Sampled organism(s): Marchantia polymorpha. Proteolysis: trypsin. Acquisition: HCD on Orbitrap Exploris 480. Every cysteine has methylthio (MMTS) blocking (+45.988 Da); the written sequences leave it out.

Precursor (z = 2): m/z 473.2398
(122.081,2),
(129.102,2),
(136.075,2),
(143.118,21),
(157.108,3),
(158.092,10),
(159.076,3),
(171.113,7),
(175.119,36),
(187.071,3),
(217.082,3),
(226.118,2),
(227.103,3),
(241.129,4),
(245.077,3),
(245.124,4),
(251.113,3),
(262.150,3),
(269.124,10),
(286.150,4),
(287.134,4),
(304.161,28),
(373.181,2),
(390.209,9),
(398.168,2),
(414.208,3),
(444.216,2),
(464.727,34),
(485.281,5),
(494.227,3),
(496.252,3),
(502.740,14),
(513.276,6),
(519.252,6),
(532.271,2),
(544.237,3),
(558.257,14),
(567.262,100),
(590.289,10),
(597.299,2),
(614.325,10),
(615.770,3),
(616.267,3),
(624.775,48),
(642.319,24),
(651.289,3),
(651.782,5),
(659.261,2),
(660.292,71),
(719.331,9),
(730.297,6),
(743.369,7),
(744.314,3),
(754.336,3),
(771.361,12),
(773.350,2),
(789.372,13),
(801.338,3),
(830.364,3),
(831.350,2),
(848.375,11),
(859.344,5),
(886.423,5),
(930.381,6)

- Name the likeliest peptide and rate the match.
  REQVEER, probability 99%

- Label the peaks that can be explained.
  m/z 175.119: y1 +R
m/z 304.161: y2 +E
m/z 532.271: y4 +VE
m/z 789.372: y6 +EQ
m/z 286.150: b2 +RE
m/z 414.208: b3 +Q
m/z 513.276: b4 +V
m/z 642.319: b5 +E
m/z 771.361: b6 +E
m/z 157.108: y1-H2O
m/z 158.092: y1-NH3
m/z 287.134: y2-NH3
m/z 269.124: b2-NH3
m/z 496.252: b4-NH3
m/z 754.336: b6-NH3
m/z 485.281: a4
m/z 614.325: a5
m/z 743.369: a6
m/z 464.727: parent-NH3++

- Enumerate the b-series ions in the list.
  b2, b3, b4, b5 and b6.

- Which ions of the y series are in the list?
  y1, y2, y4 and y6.

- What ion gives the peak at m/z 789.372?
  m/z 789.372: y6, the last 6 residues (EQVEER), charge 1+.

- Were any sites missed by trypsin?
  1, namely after R1.